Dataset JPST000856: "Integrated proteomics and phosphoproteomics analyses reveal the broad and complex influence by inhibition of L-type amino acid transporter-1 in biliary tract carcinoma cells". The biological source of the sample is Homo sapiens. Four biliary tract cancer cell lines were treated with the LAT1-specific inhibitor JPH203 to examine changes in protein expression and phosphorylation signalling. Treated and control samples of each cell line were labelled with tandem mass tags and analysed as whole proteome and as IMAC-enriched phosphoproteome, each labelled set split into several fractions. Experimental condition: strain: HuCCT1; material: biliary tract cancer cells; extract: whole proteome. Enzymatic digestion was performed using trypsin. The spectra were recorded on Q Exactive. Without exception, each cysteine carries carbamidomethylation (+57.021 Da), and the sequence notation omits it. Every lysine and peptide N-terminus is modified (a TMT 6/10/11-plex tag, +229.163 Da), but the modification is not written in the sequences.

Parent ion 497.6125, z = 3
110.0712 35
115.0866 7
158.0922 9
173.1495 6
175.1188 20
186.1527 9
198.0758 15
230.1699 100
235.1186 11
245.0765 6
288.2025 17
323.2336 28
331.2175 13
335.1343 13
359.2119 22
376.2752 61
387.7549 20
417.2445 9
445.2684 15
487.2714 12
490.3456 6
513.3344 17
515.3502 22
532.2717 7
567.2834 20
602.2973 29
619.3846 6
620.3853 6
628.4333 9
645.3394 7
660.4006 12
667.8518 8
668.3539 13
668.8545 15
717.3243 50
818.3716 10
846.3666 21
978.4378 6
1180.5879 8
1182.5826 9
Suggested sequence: EQDDELRK (prob. 0.99)
Formula: C57[13C]8H109N15[15N]2O22 | Matched intensity: 59% | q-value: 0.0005 | Taxon: Homo sapiens | Measured neutral mass: 1489.816 Da | Order not fixed by the main ion series: L6-R7
Labelled peaks: 376.2752 = y1; 323.2336 = y3(2+); 387.7549 = y4(2+); 445.2684 = y5(2+); 359.2119 = b1; 487.2714 = b2; 602.2973 = b3; 717.3243 = b4; 846.3666 = b5; 515.3502 = y2-17; 628.4333 = y3-17; 331.2175 = a1; 818.3716 = a5; 245.0765 = internal DE; 230.1699 = cleaved tag